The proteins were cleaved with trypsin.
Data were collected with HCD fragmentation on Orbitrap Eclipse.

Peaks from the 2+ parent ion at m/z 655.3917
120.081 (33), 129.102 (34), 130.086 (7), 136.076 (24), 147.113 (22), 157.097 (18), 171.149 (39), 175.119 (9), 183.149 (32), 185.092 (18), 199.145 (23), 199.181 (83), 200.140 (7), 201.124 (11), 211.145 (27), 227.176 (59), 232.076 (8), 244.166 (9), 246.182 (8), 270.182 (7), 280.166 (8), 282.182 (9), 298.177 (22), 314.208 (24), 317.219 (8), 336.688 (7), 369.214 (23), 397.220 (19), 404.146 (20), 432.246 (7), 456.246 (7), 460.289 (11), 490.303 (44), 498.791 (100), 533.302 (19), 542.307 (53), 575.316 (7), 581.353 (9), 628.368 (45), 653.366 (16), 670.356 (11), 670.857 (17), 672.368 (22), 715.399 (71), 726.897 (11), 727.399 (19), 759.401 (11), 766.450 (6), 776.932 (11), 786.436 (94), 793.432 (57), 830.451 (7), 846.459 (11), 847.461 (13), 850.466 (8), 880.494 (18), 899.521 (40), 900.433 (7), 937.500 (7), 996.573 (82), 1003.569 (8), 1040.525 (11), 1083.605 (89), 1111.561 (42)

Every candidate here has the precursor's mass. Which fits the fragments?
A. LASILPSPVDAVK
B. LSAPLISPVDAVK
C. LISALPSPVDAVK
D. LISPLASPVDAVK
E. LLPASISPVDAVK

Choose D, LISPLASPVDAVK. Matched fragment ions of the b and y series: 6 for A, 8 for B, 12 for C, 14 for D and 9 for E.

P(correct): 99%
Peak labels: 129.102: y(1)-18; 130.086: y(1)-17; 147.113: y(1); 157.097: internal-SP-28; 183.149: internal-PL-28; 185.092: internal-SP; 199.181: a(2); 201.124: internal-IS; 211.145: internal-PL; 227.176: b(2); 246.182: y(2); 280.166: internal-ISP-18; 282.182: internal-PLA; 298.177: internal-ISP; 314.208: b(3); 317.219: y(3); 369.214: internal-SPLA; 432.246: y(4); 498.791: y(10)(2+); 533.302: y(11)-18(2+); 542.307: y(11)(2+); 628.368: y(6); 715.399: y(7); 786.436: y(8); 899.521: y(9); 996.573: y(10); 1083.605: y(11)
Likely also present: VVAC(+57.02)NLYPFVK, 2+, precursor 655.35. Ions: 199.145: b(2); 270.182: b(3); 490.303: y(4); 653.366: y(5); 766.450: y(6); 880.494: y(7); 1040.525: y(8); 1111.561: y(9)